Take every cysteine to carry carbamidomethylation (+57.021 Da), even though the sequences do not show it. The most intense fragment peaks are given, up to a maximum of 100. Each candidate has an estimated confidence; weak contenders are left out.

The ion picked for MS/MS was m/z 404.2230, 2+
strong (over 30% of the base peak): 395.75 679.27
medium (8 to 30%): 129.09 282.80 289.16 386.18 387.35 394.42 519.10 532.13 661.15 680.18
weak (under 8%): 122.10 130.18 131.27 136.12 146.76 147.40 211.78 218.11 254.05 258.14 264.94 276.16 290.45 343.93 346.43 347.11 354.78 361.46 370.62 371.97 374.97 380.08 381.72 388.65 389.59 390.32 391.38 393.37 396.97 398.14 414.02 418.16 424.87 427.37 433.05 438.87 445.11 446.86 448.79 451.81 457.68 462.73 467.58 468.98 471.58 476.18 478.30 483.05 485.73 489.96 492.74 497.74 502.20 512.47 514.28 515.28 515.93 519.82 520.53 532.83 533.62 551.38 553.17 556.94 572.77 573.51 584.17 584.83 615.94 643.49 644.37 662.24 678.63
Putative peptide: KFQDAAK
Probability correct: 98%
PTMs: none
Molecular formula: C36H58N10O11
Explained intensity: 36%
Cleavages seen: 5 of 6
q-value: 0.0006
From protein: Large ribosomal subunit protein uL1 (rplA, A0A2T5IJB3)
Location: 7-13
Residues whose order the peaks leave open: Q3-D4
Annotation:
218.11: y2
289.16: y3
532.13: y5
679.27: y6
276.16: b2
519.10: b4
661.15: b6
129.09: y1-H2O
502.20: b4-NH3
386.18: b3-H2O or y4-H2O
680.18: y6+i

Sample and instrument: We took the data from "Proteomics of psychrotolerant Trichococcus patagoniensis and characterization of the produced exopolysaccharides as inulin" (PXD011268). This one is from Trichococcus patagoniensis. Conditions of this sample: strain: DSM 18806T; material: cells; treatment: growth at 30 °C; extract: French press lysate, in-gel tryptic digest; fraction: gel slice c. Proteins were proteolysed with trypsin. How were the spectra acquired? On LTQ Orbitrap, using CID. Expect fragment mass errors of up to 0.5 m/z.